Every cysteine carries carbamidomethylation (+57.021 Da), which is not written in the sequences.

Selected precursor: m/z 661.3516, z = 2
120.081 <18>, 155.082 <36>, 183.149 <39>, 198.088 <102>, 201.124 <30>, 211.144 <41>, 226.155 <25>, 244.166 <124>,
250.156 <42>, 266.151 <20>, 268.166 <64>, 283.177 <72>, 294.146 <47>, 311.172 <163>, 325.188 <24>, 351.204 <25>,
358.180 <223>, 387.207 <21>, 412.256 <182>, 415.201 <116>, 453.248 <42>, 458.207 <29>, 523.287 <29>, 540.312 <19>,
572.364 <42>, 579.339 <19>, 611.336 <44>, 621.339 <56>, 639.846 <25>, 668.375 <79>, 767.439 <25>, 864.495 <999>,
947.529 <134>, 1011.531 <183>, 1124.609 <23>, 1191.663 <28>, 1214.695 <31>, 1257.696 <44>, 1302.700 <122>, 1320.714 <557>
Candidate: (carb)-GPLM(ox)PVQQPAPK (prob. 0.85)
Modified residues: carbamylation on the N-terminus and oxidation on M4
Chemical formula: C58H96N16O17S
Precursor error: +2.0 ppm
Cleavages seen: 9 of 11
Residues the ladder does not order: P9-A10, P11-K12
Assigned peaks: 183.149 = int(PL-CO), 198.088 = b2, 211.144 = int(PL), 226.155 = y2-H2O, 244.166 = y2, 266.151 = int(PAP), 283.177 = a3, 311.172 = b3, 325.188 = int(PVQ), 358.180 = int(PLM(ox)), 412.256 = y4, 453.248 = int(PVQQ), 458.207 = b4, 523.287 = y5-NH3, 540.312 = y5, 579.339 = y11-CH4SO²⁺, 611.336 = y11²⁺, 621.339 = int(PVQQPA), 668.375 = y6, 767.439 = y7, 864.495 = y8, 947.529 = y9-CH4SO, 1011.531 = y9, 1124.609 = y10

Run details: The study covers Spodoptera frugiperda and Trichoplusia ni. Recorded for this sample: strain: High Five; material: cells; extract: tryptic peptides, high pH reversed-phase prefractionated; method: MaxQuant Andromeda peak list, HCD FTMS. The protease here was trypsin. Fragment m/z values are singly charged equivalents where a charge could be assigned, and as recorded otherwise.